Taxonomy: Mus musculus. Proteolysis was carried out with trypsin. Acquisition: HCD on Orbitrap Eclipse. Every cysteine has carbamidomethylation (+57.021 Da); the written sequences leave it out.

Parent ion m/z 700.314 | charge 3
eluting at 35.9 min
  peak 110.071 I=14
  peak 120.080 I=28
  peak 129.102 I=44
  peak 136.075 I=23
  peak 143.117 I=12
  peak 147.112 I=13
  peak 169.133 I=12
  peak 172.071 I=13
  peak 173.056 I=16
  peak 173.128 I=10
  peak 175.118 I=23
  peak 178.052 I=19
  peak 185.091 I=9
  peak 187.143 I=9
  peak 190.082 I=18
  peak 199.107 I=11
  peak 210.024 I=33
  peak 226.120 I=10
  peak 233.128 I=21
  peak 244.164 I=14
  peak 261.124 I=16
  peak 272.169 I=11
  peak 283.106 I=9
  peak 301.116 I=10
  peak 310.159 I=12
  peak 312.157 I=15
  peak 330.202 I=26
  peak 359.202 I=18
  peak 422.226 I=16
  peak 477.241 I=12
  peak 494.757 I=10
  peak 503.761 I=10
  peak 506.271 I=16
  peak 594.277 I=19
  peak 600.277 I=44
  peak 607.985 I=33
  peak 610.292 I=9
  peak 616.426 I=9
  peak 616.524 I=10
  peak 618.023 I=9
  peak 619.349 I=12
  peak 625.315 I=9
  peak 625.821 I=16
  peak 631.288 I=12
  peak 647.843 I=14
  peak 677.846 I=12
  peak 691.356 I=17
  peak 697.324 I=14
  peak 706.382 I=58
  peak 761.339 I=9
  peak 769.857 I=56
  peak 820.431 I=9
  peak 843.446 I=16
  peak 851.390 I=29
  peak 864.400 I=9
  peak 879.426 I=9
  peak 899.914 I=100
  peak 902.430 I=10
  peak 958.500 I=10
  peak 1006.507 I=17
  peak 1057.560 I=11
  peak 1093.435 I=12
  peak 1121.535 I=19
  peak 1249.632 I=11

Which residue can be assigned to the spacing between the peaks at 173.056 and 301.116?
Spacing 128.060 -> glutamine (Q), residue mass 128.059.

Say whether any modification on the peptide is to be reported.
No, there is none to report.

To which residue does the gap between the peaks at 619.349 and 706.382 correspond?
Difference 87.033, in line with serine (S) (residue mass 87.032).

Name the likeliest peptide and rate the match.
DGQPYCEKDYHSLFSPR
ID confidence: firm
Next best: none

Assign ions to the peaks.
[(175.118, "y1"), (272.169, "y2"), (359.202, "y3"), (506.271, "y4"), (619.349, "y5"), (706.382, "y6"), (843.446, "y7"), (422.226, "y7++"), (1006.507, "y8"), (503.761, "y8++"), (1121.535, "y9"), (1249.632, "y10"), (625.315, "y10++"), (769.857, "y12++"), (851.390, "y13++"), (899.914, "y14++"), (600.277, "y14+++"), (173.056, "b2"), (301.116, "b3"), (1093.435, "b9"), (494.757, "y8-H2O++"), (761.339, "y12-NH3++"), (283.106, "b3-H2O"), (185.091, "int SP"), (226.120, "int QP"), (233.128, "int PY-CO"), (261.124, "int PY"), (110.071, "immonium H"), (120.080, "immonium F"), (136.075, "immonium Y")]